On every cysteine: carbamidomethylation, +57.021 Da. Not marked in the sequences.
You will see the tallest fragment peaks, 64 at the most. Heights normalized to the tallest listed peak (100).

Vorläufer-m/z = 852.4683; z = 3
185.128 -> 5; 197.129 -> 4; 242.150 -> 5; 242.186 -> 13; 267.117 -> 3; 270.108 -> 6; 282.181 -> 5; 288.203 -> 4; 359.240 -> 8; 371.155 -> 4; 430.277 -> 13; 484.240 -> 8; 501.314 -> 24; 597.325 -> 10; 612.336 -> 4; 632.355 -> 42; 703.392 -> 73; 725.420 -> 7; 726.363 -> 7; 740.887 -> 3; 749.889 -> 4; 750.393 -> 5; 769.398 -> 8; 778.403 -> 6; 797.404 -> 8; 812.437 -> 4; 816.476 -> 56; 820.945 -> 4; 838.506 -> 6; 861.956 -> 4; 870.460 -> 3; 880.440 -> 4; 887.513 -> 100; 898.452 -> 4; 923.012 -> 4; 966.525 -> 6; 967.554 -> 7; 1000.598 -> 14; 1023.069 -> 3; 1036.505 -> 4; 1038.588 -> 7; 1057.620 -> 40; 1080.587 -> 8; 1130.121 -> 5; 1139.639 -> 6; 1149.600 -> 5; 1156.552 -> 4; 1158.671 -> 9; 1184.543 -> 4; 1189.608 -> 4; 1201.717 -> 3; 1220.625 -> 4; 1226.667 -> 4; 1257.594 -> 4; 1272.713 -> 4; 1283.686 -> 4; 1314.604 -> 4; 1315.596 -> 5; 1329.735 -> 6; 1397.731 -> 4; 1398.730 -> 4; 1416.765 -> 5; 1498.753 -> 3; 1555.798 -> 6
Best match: IKPGDTLIEATSGNTGIALAMAAAIR, probability 0.99
Modifications: none
Monoisotopic mass: 2554.3789 Da
Intensity explained: 83%
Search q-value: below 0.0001
Protein: Cysteine synthase (cysK1, Q0KDG7)
Location: 64-89
Protein's organism: Cupriavidus necator
Observed mass: 2554.383 Da
Peak assignments: int IA 185.128; int GIA 242.150; b2 242.186; int PGD 270.108; y2 288.203; y3 359.240; int PGDT 371.155; y4 430.277; int PGDTL 484.240; y5 501.314; int PGDTLI 597.325; b6 612.336; y6 632.355; y7 703.392; b7 725.420; b15-H2O 2+ 740.887; b15 2+ 749.889; b15 2+ isotope 750.393; b16-H2O 2+ 769.398; b16 2+ 778.403; y8 816.476; b8 838.506; b18-NH3 2+ 861.956; b18 2+ 870.460; y9 887.513; b9 967.554; y10 1000.598; b10 1038.588; y11 1057.620; b11 1139.639; y12 1158.671; b12 1226.667; y13 1272.713; b13 1283.686; y14 1329.735; b14 1397.731; b14 isotope 1398.730; y15 1416.765; b16 1555.798

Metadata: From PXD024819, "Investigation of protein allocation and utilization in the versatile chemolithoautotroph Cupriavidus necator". organism=Cupriavidus necator H16. Experimental condition: strain: H16 (DSM 428); genome: GCA_000009285.2; material: whole cells; setting: chemostat steady state; medium: minimal medium, ammonium limitation (fructose carbon source); dilution rate: 0.20 per hour. Enzyme used for proteolysis: trypsin. MS/MS on Q Exactive HF, fragmentation by HCD.